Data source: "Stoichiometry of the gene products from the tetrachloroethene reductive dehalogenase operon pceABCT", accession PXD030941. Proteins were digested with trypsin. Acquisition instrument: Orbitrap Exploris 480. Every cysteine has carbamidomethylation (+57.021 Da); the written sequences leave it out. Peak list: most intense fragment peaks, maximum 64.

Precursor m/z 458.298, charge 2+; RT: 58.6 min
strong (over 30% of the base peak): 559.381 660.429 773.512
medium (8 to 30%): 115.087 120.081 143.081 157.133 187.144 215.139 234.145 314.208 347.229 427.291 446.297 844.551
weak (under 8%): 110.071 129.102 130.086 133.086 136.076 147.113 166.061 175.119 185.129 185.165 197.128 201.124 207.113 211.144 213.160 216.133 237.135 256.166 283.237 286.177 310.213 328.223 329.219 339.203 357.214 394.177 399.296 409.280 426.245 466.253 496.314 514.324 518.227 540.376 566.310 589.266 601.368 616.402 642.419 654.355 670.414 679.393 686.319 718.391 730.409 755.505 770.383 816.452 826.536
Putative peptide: AAITLVLSK - near certain, 99%
PTMs: none
What each peak is: 660.429 = y6, 773.512 = y7, 559.381 = y5, 115.087 = a2, 347.229 = y3, 446.297 = y4, 215.139 = y4-NH3++, 234.145 = y2, 314.208 = TLV internal, 143.081 = b2, 427.291 = ITLV internal, 157.133 = AI-CO internal, 844.551 = y8, 310.213 = ITL-H2O internal, 147.113 = y1, 129.102 = y1-H2O, 755.505 = y7-H2O, 213.160 = LV internal, 201.124 = LS internal, 826.536 = y8-H2O, 642.419 = y6-H2O, 328.223 = ITL internal, 256.166 = b3, 216.133 = y2-H2O, 357.214 = b4, 185.165 = LV-CO internal, 185.129 = AI internal, 339.203 = b4-H2O, 286.177 = AIT internal, 130.086 = y1-NH3, 329.219 = y3-H2O